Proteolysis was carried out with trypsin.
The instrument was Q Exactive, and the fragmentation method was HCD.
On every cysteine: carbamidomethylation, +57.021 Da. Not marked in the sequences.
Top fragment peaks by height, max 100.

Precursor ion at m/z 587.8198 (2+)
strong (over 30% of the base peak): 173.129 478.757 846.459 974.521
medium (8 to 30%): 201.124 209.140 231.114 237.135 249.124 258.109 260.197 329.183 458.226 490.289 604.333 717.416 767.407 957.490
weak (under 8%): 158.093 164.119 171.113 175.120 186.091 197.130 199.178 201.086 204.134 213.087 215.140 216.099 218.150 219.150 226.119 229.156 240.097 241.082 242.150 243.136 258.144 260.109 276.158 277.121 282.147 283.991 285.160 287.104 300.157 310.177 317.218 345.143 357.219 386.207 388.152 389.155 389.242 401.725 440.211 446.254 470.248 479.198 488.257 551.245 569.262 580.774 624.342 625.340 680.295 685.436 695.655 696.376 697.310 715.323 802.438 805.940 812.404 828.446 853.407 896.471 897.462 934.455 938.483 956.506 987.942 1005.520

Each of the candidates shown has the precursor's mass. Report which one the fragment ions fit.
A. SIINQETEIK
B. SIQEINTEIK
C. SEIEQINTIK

B - SIQEINTEIK.

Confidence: 99%
Annotated peaks:
m/z 260.197: y2
m/z 389.242: y3
m/z 490.289: y4
m/z 604.333: y5
m/z 717.416: y6
m/z 846.459: y7
m/z 974.521: y8
m/z 201.124: b2
m/z 329.183: b3
m/z 458.226: b4
m/z 828.446: y7-H2O
m/z 956.506: y8-H2O
m/z 957.490: y8-NH3
m/z 478.757: y8-H2O^2+
m/z 440.211: b4-H2O
m/z 173.129: a2
m/z 215.140: int(EI-CO)
m/z 216.099: int(NT)
m/z 240.097: int(QE-H2O)
m/z 242.150: int(IQ)
m/z 243.136: int(EI)
m/z 258.109: int(QE)
m/z 345.143: int(NTE)